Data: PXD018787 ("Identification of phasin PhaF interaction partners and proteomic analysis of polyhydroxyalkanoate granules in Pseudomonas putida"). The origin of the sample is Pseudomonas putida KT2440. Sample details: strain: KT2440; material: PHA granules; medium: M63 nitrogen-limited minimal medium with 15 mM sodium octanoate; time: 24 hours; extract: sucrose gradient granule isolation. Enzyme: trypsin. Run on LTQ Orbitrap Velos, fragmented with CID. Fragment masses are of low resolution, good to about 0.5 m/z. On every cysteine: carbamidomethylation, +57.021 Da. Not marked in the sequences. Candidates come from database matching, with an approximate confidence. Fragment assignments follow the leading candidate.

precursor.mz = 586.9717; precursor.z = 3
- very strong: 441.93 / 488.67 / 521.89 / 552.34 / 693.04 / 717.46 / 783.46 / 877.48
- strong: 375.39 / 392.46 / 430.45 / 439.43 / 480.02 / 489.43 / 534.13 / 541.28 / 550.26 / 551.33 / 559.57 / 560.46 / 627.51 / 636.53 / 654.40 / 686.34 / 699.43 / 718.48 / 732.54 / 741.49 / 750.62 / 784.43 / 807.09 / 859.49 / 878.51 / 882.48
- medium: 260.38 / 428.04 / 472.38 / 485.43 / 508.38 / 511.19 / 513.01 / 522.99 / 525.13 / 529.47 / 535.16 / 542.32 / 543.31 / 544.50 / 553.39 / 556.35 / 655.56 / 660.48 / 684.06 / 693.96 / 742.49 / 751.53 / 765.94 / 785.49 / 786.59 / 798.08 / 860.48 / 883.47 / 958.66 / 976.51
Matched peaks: [(260.38, "y2"), (375.39, "y3"), (559.57, "y5"), (660.48, "y6"), (717.46, "y7"), (877.48, "y8"), (439.43, "y8²⁺"), (976.51, "y9"), (488.67, "y9²⁺"), (541.28, "b5"), (654.40, "b6"), (783.46, "b7"), (392.46, "b7²⁺"), (882.48, "b8"), (441.93, "b8²⁺"), (521.89, "b9²⁺"), (550.26, "b10²⁺"), (636.53, "b12²⁺"), (693.04, "b13²⁺"), (750.62, "b14²⁺"), (807.09, "b15²⁺"), (699.43, "y7-H2O"), (627.51, "b12-H2O²⁺"), (684.06, "b13-H2O²⁺"), (798.08, "b15-H2O²⁺"), (655.56, "b6 iso1"), (718.48, "y7 iso1"), (784.43, "b7 iso1"), (878.51, "y8 iso1"), (883.47, "b8 iso1")]
Peptide matches:
1. TRPDALEVCGTAIDLK (almost certain, 99%)
Modifications: only the fixed ones
Molecular formula: C74H127N21O26S
Monoisotopic mass: 1757.8982 Da
Error: -2.8 ppm
Intensity explained: 65%
Backbone bonds with an ion: 11 of 15
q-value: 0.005
Protein match: Poly(3-hydroxyalkanoate) polymerase 1 (phaA, Q88D25)
Protein positions: 422-437
Species: Pseudomonas putida
Observed mass: 1757.893 Da
Termini: one end was not made by the enzyme
Stretches of unproven order: T1-A5